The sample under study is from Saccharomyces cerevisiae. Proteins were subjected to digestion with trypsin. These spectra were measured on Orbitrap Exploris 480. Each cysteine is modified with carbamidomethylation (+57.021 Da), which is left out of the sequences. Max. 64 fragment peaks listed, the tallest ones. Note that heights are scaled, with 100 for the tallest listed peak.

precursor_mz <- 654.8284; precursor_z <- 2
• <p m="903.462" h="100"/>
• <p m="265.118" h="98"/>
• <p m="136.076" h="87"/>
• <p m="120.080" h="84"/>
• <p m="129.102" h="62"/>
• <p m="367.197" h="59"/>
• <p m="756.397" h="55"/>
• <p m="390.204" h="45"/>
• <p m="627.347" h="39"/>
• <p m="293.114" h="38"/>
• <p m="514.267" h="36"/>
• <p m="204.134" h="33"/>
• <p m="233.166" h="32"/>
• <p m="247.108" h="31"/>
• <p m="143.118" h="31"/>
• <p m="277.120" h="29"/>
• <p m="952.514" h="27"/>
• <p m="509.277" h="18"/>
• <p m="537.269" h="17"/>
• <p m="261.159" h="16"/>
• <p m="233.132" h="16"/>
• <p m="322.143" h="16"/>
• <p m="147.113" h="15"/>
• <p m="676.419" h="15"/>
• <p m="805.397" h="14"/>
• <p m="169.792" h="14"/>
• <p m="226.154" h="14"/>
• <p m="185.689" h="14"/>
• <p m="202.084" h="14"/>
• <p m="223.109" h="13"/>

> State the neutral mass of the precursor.
Neutral mass = 2 × (m/z − 1.00728) = 1307.642 Da.

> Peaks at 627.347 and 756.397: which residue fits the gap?
Observed 129.050, residue mass 129.043, matched to glutamate (E).

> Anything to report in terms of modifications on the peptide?
No reportable modification.

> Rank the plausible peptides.
1. EYIFELFYGK: 99%

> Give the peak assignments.
y7 903.462, a2 265.118, immonium Y 136.076, immonium F 120.080, y1-H2O 129.102, y3 367.197, y6 756.397, int IFE 390.204, y5 627.347, b2 293.114, y4 514.267, y2 204.134, int IF-CO 233.166, int FE 277.120, int FELF 537.269, int IF 261.159, y1 147.113

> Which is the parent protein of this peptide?
Protein ECM18 (ECM18, Q04623), residues 340 to 349.